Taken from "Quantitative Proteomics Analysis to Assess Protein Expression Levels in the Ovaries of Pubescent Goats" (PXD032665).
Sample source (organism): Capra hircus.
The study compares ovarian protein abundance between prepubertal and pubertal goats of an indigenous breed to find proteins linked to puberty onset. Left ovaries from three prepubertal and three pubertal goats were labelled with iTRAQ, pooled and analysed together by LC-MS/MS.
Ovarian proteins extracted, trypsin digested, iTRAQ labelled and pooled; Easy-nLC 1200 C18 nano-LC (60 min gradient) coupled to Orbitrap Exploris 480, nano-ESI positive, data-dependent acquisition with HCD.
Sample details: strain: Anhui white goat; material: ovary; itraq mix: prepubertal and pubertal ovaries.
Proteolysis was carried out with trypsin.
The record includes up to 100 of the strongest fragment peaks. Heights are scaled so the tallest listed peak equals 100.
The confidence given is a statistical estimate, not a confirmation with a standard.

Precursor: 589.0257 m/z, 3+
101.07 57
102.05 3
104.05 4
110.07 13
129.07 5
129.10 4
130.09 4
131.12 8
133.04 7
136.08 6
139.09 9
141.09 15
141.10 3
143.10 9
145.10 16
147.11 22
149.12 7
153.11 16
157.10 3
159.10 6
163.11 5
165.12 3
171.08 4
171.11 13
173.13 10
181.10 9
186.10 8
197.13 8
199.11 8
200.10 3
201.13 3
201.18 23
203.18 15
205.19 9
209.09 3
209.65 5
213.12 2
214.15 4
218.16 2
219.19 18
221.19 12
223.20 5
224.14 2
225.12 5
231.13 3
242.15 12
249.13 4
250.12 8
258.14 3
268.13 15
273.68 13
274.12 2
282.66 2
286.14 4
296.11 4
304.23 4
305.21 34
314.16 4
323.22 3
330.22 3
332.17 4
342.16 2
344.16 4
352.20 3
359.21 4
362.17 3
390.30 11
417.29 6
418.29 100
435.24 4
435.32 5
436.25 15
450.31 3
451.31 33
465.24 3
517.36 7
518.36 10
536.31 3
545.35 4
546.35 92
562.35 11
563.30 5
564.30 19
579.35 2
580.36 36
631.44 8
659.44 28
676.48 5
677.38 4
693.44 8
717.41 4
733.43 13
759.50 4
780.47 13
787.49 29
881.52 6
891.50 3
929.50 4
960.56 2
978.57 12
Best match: (itraq8)-IQLQPTSIEK(itraq8)
Confidence: 0.99
Calculated monoisotopic mass: 1764.0607 Da; Error: -3.0 ppm; Share of listed intensity explained: 49%; Protein match: mannose-1-phosphate guanylyltransferase (GMPPB, A0A8C2SJL2); Protein's organism: Capra hircus; Observed mass: 1764.055 Da; Residues the ladder does not order: none
Matched peaks:
| m/z | ion |
|---|---|
| 451.31 | y1 |
| 580.36 | y2 |
| 693.44 | y3 |
| 780.47 | y4 |
| 881.52 | y5 |
| 978.57 | y6 |
| 418.29 | b1 |
| 546.35 | b2 |
| 659.44 | b3 |
| 787.49 | b4 |
| 562.35 | y2-H2O |
| 960.56 | y6-H2O |
| 390.30 | a1 |
| 518.36 | a2 |
| 631.44 | a3 |
| 759.50 | a4 |
| 268.13 | internal-PTS-H2O |
| 286.14 | internal-PTS |
| 101.07 | Q immonium |
| 102.05 | E immonium |
| 305.21 | intact tag |